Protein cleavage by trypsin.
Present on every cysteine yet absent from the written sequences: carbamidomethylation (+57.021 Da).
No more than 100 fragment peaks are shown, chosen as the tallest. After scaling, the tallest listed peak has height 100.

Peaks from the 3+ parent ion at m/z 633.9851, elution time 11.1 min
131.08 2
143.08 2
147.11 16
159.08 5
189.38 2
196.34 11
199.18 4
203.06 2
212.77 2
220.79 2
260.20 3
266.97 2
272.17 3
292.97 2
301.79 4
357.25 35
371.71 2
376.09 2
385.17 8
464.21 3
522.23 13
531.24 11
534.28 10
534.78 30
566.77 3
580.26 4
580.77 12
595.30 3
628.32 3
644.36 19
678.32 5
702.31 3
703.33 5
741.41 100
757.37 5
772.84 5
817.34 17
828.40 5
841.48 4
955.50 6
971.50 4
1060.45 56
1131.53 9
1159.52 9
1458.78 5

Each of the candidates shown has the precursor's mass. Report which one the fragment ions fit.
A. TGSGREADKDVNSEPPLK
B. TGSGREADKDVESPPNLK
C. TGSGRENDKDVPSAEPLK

The peptide is TGSGRENDKDVPSAEPLK (C). Tally of matched b and y ions: 4 for A, 3 for B and 12 for C.

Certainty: confident, 99%
Fragment matches:
| m/z | ion |
|---|---|
| 147.11 | y1 +K |
| 260.20 | y2 +L |
| 357.25 | y3 +P |
| 644.36 | y6 +SAE |
| 741.41 | y7 +P |
| 955.50 | y9 +DV |
| 159.08 | b2 +TG |
| 702.31 | b7 |
| 817.34 | b8 +D |
| 1060.45 | b10 +KD |
| 1159.52 | b11 +V |
| 580.26 | b11++ |
| 464.21 | b9-H2O++ |
| 522.23 | b10-NH3++ |
| 131.08 | a2 |
| 1131.53 | a11 |
| 628.32 | precursor-NH3+++ |
| 385.17 | internal PSAE |
| 595.30 | internal PSAEPL |